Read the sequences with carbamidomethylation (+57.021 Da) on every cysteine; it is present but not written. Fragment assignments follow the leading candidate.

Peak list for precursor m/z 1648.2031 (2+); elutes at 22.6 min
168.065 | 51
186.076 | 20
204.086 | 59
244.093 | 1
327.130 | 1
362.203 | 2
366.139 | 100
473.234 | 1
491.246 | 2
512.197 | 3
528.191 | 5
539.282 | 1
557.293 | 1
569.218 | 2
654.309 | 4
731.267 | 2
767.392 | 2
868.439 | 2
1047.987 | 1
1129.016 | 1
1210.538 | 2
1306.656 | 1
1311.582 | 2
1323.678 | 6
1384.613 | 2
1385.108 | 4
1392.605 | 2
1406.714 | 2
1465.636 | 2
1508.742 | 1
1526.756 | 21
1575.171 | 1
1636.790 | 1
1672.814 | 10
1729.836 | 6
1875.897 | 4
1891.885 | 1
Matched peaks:
m/z 362.203: y3
m/z 491.246: y4
m/z 654.309: y5
m/z 767.392: y6
m/z 868.439: y7
m/z 557.293: b5
m/z 473.234: y4-H2O
m/z 539.282: b5-H2O
m/z 168.065: HexNAc-2H2O
m/z 186.076: HexNAc-H2O
m/z 204.086: HexNAc
m/z 366.139: HexHexNAc
m/z 512.197: HexHexNAcFuc
m/z 528.191: Hex2HexNAc
m/z 1323.678: Y0
m/z 1526.756: Y1
m/z 1672.814: Y1+Fuc
m/z 1729.836: Y2
m/z 1875.897: Y2+Fuc
m/z 1891.885: Y3
m/z 244.093: internal-NE
Best match: IVN(HexNAc5Hex5Fuc1)ETLYENTK (prob. 90%)
Mods: an N-glycan of composition HexNAc5Hex5Fuc1 on N3; Chemical formula: C134H219N19O75; Precursor mass error: +0.3 ppm; Share of listed intensity explained: 91%; Neutral mass: 3294.392 Da; Residues the ladder does not order: I1-E4, N9-K11

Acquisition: The digestion used trypsin. Fragmentation used: HCD.